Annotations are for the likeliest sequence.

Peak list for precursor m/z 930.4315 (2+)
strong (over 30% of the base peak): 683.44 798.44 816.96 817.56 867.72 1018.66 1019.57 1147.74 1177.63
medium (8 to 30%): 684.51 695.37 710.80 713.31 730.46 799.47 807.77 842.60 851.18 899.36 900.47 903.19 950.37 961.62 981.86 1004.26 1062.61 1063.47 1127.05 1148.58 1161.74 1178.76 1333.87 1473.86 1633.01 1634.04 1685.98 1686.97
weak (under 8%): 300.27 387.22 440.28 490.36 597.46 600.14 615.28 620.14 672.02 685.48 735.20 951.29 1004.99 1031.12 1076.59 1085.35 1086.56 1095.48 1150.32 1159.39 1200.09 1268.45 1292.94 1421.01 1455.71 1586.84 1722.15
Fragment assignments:
387.22 y3 +LVR
683.44 y6 +PAQ
798.44 y7 +D
961.62 y8 +Y
1018.66 y9 +G
1147.74 y10 +E
1333.87 y11 +W
1421.01 y12 +S
1633.01 y14 +PD
816.96 y14 2+
440.28 b4
713.31 b6 +SW
842.60 b7 +E
899.36 b8 +G
1062.61 b9 +Y
1177.63 b10 +D
1473.86 b13 +PAQ
1586.84 b14 +L
1685.98 b15 +V
695.37 b6-H2O
1159.39 b10-H2O
1455.71 b13-H2O
684.51 y6 M+1
799.47 y7 M+1
900.47 b8 M+1
1019.57 y9 M+1
1063.47 b9 M+1
1148.58 y10 M+1
1178.76 b10 M+1
1634.04 y14 M+1
1686.97 b15 M+1
Top candidate: [+26.0157]-SNPDSWEGYDPAQLVR (0.85)
Theoretical neutral mass: 1858.8486 Da; Bonds covered: 11 of 15; Order not shown by the fragments: S1-N2, P3-D4, P11-Q13

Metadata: The sample was taken from Arabidopsis thaliana. Protease for the digest: trypsin. Instrument of acquisition: LTQ Orbitrap Velos. Fragment tolerance: 0.5 m/z.